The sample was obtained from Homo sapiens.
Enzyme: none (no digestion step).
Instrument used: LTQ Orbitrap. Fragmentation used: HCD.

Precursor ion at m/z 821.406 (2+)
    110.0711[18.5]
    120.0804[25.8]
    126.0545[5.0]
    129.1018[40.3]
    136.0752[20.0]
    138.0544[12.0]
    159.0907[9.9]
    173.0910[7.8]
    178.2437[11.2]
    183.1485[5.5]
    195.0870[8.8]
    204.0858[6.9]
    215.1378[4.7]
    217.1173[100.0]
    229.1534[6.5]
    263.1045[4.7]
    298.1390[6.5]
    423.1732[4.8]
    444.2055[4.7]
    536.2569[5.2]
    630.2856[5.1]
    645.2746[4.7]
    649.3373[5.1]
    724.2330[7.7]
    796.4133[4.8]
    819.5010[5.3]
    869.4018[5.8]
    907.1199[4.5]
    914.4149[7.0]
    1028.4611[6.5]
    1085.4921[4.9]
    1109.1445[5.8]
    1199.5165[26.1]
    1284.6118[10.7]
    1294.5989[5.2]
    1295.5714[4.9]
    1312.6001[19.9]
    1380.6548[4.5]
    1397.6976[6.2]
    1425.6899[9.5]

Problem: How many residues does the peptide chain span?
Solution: The peptide has 14 residues.

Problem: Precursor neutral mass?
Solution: Computed: 1640.797 Da. Method: (m/z − 1.00728) × 2.

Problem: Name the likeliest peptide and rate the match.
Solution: DSIQWFHNGNLIPT, firm, 99%

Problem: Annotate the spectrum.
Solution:
H immonium 110.0711
F immonium 120.0804
W immonium 159.0907
y2 217.1173
b3-H2O 298.1390
internal-HNGN 423.1732
b4 444.2055
b5 630.2856
b7 914.4149
b8 1028.4611
b9 1085.4921
b10 1199.5165
a11 1284.6118
b11-H2O 1294.5989
b11-NH3 1295.5714
b11 1312.6001
a12 1397.6976
b12 1425.6899

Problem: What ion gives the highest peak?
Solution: Peak at m/z 217.1173, assigned y2: the last 2 residues (PT), charge 1+.